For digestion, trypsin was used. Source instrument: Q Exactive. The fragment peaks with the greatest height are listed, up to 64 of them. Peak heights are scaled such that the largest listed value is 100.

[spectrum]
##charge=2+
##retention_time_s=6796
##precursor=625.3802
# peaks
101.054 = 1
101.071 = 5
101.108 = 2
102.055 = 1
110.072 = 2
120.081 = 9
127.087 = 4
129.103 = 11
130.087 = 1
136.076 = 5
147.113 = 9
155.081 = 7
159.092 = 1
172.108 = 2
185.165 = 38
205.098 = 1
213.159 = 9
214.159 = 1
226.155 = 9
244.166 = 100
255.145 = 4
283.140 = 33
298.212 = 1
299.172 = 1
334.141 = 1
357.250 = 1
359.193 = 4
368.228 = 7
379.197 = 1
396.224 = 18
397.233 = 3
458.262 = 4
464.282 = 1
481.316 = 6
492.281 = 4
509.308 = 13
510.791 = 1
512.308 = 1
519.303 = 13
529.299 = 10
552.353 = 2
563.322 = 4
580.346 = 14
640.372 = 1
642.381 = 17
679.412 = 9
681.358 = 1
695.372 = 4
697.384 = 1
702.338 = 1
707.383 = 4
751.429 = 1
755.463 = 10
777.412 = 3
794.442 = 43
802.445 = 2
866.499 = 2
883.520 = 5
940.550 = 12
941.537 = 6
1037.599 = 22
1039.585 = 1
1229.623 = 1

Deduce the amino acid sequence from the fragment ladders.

The precursor at m/z 625.3802, charge 2+, has a neutral mass of 1248.746 Da.

y ladder, read from the C-terminal end, beginning with water plus a proton (19.018):
y1 147.113: +128.095 = K
y2 244.166: +97.053 = P
y3 359.193: +115.027 = D
y4 458.262: +99.069 = V
y5 529.299: +71.037 = A
y6 642.381: +113.082 = L/I
y7 755.463: +113.082 = L/I
y8 883.520: +128.057 = Q
y9 940.550: +57.030 = G
y10 1037.599: +97.049 = P
Subtracting the last y ion from MH+: 212.15 = a gap, perhaps L/I + V

These steps get as far as <gap 212.15>PGQLLAVDPK, leaving the gaps open. Read L as L or I.

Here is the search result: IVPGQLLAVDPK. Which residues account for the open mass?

IV accounts for the 212.15 gap (calc. 212.152).
The peptide's calculated mass is 1248.744 Da.

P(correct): 0.99
Peak identities: y1 +K (147.11); y2 +P (244.17); y3 +D (359.19); y4 +V (458.26); y5 +A (529.30); y6 +L (642.38); y7 +L (755.46); y8 +Q (883.52); y9 +G (940.55); y10 +P (1037.60); y10++ (519.30); b2 +IV (213.16); y1-H2O (129.10); y1-NH3 (130.09); y2-H2O (226.16); y8-NH3 (866.50); y10-NH3++ (510.79); a2 (185.17); int(PG-CO) (127.09); int(PG) (155.08); int(PGQ) (283.14); int(LLA) (298.21); int(GQL) (299.17); int(PGQL) (396.22); int(PGQLL) (509.31); int(PGQLLA) (580.35); Imm-Q (101.07); Imm-K (101.11)